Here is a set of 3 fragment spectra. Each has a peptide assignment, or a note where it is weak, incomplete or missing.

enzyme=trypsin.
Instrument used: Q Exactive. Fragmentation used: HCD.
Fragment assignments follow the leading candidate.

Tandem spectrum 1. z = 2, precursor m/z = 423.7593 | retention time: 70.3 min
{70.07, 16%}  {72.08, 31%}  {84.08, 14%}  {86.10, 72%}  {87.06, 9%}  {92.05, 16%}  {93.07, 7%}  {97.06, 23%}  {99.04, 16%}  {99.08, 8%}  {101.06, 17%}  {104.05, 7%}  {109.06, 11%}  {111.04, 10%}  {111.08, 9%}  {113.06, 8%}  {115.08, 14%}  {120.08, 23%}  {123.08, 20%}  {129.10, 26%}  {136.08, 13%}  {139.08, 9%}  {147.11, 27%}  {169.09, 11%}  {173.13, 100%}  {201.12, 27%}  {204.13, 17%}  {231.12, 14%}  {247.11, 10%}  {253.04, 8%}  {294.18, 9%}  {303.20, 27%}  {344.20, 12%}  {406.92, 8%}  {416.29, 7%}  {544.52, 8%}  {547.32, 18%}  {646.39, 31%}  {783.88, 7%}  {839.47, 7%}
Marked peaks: imm V 72.08, imm K-NH3 84.08, imm L/I 86.10, imm M 104.05, y1-H2O 129.10, y1 147.11, a2 173.13, b2 201.12, y2 204.13, int VM 231.12, y3 303.20, int LVM 344.20, y4 416.29, y5 547.32, y6 646.39
Likeliest peptide: SLVMLVGK
Probability: 99%
Elemental formula: C38H71N9O10S
Error: -0.5 ppm

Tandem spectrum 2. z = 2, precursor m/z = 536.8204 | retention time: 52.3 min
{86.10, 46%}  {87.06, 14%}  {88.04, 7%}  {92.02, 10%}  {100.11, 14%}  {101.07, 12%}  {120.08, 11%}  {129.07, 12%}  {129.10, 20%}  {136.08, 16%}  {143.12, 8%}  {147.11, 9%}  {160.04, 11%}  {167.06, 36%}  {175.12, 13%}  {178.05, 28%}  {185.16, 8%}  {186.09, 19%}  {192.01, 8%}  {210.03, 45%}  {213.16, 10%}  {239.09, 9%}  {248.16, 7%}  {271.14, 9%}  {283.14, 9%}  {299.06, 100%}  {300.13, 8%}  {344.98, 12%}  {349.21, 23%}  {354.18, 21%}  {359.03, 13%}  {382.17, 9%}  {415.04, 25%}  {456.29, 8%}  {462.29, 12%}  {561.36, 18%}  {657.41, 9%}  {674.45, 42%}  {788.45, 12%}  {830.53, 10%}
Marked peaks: imm L/I 86.10, imm N 87.06, a2 101.07, b2 129.07, y1-H2O 129.10, y1 147.11, y2 248.16, int NGV 271.14, b4 300.13, y3 349.21, b5-NH3 382.17, y4 462.29, y6 674.45, y8 830.53
Likeliest peptide: GANGVVLITTK
Probability: 50%
Close rivals: GANGVVIITTK (confidence 50%)
Mass alone cannot separate the I and L versions.

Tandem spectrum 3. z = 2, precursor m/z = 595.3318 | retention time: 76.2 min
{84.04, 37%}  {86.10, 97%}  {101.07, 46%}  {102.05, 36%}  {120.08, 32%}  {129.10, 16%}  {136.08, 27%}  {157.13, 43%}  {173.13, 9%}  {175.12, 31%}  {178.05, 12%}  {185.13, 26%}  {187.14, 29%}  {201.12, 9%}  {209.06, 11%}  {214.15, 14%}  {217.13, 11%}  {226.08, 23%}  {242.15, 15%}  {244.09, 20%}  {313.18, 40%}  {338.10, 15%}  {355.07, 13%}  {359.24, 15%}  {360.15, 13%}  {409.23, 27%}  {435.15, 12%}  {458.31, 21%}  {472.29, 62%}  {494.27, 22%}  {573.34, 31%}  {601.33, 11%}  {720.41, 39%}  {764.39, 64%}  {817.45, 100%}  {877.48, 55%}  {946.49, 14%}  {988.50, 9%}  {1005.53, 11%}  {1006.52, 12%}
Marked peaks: imm E-H2O 84.04, imm L/I 86.10, imm Q 101.07, imm E 102.05, imm Y 136.08, a2 157.13, int SL-CO 173.13, y1 175.12, b2 185.13, int SL 201.12, int LQ-CO 214.15, int LQ 242.15, b3 313.18, y4 472.29, y8-H2O(2+) 494.27, y5 601.33, y6 764.39, y7 877.48, y8-NH3 988.50, y8 1005.53
Likeliest peptide: ALQLYEPSLR
Probability: 98%
Elemental formula: C54H88N14O16
Error: -1.0 ppm